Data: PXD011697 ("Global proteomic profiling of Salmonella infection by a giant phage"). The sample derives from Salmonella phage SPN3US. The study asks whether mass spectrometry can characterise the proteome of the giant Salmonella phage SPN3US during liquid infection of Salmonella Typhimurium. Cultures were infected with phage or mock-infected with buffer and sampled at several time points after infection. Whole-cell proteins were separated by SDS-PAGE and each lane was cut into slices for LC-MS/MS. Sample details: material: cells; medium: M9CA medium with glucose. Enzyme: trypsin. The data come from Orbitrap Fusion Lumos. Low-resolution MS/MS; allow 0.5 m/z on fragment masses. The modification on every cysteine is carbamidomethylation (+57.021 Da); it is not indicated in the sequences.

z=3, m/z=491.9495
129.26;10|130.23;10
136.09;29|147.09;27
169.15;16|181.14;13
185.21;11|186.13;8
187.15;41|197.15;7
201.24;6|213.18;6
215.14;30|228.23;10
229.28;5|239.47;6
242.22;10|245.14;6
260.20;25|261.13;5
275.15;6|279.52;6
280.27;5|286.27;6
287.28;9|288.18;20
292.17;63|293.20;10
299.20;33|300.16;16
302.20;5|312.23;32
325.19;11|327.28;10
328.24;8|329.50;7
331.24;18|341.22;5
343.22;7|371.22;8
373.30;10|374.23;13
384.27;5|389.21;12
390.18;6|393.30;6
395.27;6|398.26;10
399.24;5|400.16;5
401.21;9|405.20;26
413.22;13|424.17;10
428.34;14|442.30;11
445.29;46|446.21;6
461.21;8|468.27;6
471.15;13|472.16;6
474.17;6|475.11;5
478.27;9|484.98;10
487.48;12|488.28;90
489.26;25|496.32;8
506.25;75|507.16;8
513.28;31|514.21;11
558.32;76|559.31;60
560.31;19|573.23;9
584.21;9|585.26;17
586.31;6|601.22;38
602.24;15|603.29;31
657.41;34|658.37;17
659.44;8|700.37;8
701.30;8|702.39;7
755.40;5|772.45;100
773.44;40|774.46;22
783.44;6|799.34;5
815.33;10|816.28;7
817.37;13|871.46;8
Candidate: YQLTPVDVINAIK
Confidence: 99%
Elemental formula: C68H112N16O20 | Theoretical neutral mass: 1472.8239 Da | Error: +1.9 ppm | Neutral mass: 1472.827 Da | Order not shown by the fragments: Y1-Q2
Assigned peaks: 772.45 y7 | 488.28 b4-H2O | 558.32 y5 | 506.25 b4 | 292.17 b2 | 445.29 y4 | 773.44 y7 13C | 657.41 y6 | 603.29 b5 | 136.09 Imm-Y | 147.09 y1 | 405.20 b3 | 260.20 y2 | 331.24 y3 | 585.26 b5-H2O | 658.37 y6 13C | 817.37 b7 | 484.98 y9++ | 242.22 y2-H2O | 478.27 a4 | 507.16 b4 13C | 871.46 y8 | 275.15 b2-NH3 | 446.21 y4 13C | 755.40 y7-NH3 | 799.34 b7-H2O